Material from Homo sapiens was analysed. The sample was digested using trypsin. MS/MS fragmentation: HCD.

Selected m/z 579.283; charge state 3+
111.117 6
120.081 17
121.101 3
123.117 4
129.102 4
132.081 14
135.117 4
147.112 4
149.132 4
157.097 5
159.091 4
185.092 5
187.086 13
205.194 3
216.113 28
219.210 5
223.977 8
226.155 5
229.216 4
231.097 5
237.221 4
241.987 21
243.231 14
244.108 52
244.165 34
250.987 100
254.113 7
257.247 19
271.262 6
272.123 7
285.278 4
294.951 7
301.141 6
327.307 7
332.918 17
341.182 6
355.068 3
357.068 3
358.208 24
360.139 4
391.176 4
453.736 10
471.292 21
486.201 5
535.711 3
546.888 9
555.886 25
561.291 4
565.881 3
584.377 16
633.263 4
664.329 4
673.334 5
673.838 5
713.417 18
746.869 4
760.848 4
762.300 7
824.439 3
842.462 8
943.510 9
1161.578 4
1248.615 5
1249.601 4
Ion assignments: imm. F at 120.081, y1-H2O at 129.102, y1 at 147.112, int. PS-CO at 157.097, imm. W at 159.091, int. PS at 185.092, a2 at 216.113, y2-H2O at 226.155, int. TE at 231.097, b2 at 244.108, y2 at 244.165, int. PSS-H2O at 254.113, int. PSS at 272.123, y3-NH3 at 341.182, y3 at 358.208, int. TEE at 360.139, b3 at 391.176, y4 at 471.292, y5 at 584.377, y12-H2O++ at 664.329, y12++ at 673.334, y12++ M+1 at 673.838, y6 at 713.417, y13++ at 746.869, y7 at 842.462, y8 at 943.510, y10 at 1161.578, y11 at 1248.615
Possible identities:
1. GWFPSSMTEEILNPK (confidence 99%)
Backbone bonds with an ion: 12 of 14
Protein's organism: Homo sapiens